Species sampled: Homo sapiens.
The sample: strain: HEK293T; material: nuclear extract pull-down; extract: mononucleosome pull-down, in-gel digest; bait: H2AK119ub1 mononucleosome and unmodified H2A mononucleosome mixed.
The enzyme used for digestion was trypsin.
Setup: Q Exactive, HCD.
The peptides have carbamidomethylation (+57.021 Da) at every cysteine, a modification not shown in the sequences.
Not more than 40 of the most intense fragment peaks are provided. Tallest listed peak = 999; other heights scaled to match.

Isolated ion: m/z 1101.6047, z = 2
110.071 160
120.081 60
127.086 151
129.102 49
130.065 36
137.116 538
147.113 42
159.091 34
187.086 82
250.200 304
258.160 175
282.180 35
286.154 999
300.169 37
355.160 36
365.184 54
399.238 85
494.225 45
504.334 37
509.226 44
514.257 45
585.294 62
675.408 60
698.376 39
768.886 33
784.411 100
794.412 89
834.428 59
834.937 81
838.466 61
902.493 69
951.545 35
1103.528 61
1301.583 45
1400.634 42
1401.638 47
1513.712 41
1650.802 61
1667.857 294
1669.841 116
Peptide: VWIK(+8.01)PGAEQSFLYGNHVLK(+8.01) 90%
Modified residues: a heavy SILAC label on K4 and a heavy SILAC label on K19; Formula: C92[13C]12H156N22[15N]4O26; Theoretical neutral mass: 2201.1968 Da; Mass error: -0.9 ppm; From protein: 60S ribosome subunit biogenesis protein NIP7 homolog (NIP7, Q9Y221); Order taken from the database: V1-W2, P5-F11, G14-N15, H16-K19
Marked peaks:
- 286.154: b2
- 137.116: y1-H2O
- 250.200: y2-H2O
- 1667.857: y15
- 258.160: a2
- 110.071: H immonium
- 784.411: b14-NH3++
- 399.238: b3
- 902.493: y16++
- 838.466: y7
- 675.408: y6
- 120.081: F immonium
- 834.428: y15++
- 300.169: int(WI)
- 504.334: y4
- 355.160: int(PGAE)
- 951.545: y8
- 159.091: W immonium